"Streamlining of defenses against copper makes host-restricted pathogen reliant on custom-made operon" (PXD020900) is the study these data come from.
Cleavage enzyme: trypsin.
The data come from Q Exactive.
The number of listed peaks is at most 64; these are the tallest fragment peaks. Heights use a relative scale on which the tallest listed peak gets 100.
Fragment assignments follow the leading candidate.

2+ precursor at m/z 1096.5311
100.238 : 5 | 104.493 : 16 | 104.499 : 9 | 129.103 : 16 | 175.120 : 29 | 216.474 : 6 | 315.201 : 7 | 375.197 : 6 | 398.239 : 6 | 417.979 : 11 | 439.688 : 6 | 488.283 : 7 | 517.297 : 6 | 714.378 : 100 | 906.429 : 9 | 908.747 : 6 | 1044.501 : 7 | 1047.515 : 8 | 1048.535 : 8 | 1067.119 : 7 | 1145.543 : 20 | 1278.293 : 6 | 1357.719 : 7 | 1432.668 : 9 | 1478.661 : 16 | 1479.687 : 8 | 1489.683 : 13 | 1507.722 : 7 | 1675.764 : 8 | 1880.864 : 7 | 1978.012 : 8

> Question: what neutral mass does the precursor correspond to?
It is 2191.048 Da, since (m/z − 1.00728) × 2 gives that value.

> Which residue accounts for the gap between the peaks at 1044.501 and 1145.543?
The gap amounts to 101.042; the matching residue is threonine (T) at residue mass 101.048.

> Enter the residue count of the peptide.
Length: 21 residues.

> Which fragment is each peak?
175.12 -> y1 | 315.20 -> b3 | 375.20 -> y3 | 398.24 -> b4-H2O | 488.28 -> y4 | 517.30 -> b5 | 714.38 -> y6 | 1044.50 -> y9 | 1047.52 -> b11 | 1145.54 -> y10 | 1432.67 -> y13 | 1478.66 -> b15 | 1489.68 -> y14 | 1675.76 -> y16

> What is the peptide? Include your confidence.
KSVTTGEGGMVTTNDPELAER
Estimated probability: 0.99

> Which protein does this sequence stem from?
Spore coat polysaccharide biosynthesis protein SpsC (L490_4979, A0ABR4RGK5), residues 187 to 207.